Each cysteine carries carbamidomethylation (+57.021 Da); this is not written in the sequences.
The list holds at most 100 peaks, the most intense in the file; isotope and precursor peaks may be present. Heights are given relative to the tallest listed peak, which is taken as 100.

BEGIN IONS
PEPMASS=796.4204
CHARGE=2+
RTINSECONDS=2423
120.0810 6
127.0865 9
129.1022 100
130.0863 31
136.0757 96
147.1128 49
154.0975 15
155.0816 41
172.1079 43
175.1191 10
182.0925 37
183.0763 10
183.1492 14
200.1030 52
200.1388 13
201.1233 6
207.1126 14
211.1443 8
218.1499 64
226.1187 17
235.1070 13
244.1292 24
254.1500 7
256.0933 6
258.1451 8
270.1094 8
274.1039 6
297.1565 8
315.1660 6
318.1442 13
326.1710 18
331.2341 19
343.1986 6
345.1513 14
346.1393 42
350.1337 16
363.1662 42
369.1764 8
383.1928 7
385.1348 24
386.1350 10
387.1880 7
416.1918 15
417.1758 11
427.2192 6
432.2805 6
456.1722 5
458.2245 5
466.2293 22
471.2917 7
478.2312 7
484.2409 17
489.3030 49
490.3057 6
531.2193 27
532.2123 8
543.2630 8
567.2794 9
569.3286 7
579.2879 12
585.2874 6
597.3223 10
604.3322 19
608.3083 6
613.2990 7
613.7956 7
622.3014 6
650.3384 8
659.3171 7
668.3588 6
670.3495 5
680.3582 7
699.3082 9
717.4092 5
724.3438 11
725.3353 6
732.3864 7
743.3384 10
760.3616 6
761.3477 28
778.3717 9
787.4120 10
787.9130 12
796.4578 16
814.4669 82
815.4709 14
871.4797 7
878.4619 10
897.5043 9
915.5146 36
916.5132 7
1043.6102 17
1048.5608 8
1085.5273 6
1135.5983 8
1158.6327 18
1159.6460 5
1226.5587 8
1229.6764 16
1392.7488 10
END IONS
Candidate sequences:
#1 QAYADKTPIDGTIAK	99%
Molecular formula: C70H114N18O24
Mass error: +0.6 ppm
Matched intensity: 75%
Cleavages seen: 14 of 14
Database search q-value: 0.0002
Marked peaks: 147.1128 [y1] | 218.1499 [y2] | 331.2341 [y3] | 432.2805 [y4] | 489.3030 [y5] | 604.3322 [y6] | 717.4092 [y7] | 814.4669 [y8] | 915.5146 [y9] | 1043.6102 [y10] | 1158.6327 [y11] | 1229.6764 [y12] | 1392.7488 [y13] | 732.3864 [y14²⁺] | 200.1030 [b2] | 363.1662 [b3] | 778.3717 [b7] | 129.1022 [y1-H2O] | 130.0863 [y1-NH3] | 200.1388 [y2-H2O] | 201.1233 [y2-NH3] | 471.2917 [y5-H2O] | 897.5043 [y9-H2O] | 182.0925 [b2-H2O] | 183.0763 [b2-NH3] | 346.1393 [b3-NH3] | 416.1918 [b4-H2O] | 417.1758 [b4-NH3] | 531.2193 [b5-H2O] | 659.3171 [b6-H2O] | 760.3616 [b7-H2O] | 761.3477 [b7-NH3] | 1085.5273 [b10-H2O] | 543.2630 [b10-H2O²⁺] | 622.3014 [b12-H2O²⁺] | 172.1079 [a2] | 787.4120 [precursor-H2O²⁺] | 787.9130 [precursor-NH3²⁺] | 183.1492 [PI-CO internal] | 207.1126 [AY-CO internal] | 211.1443 [PI internal] | 235.1070 [AY internal] | 244.1292 [DK internal] | 256.0933 [DGT-H2O internal] | 274.1039 [DGT internal] | 315.1660 [ADK internal] | 326.1710 [PID internal] | 343.1986 [GTIA internal] | 350.1337 [YAD internal] | 383.1928 [PIDG internal] | 387.1880 [IDGT internal] | 427.2192 [TPID internal] | 478.2312 [YADK internal] | 484.2409 [PIDGT internal] | 597.3223 [PIDGTI internal] | 136.0757 [imm Y] | 490.3057 [y5+i] | 815.4709 [y8+i] | 916.5132 [y9+i] | 1159.6460 [y11+i]

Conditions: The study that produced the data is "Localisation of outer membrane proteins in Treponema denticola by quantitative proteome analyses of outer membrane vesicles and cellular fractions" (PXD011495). The sample under study is from Treponema denticola ATCC 35405. The sample: strain: ATCC 35405. Proteins were digested with trypsin. Instrument used: Q Exactive.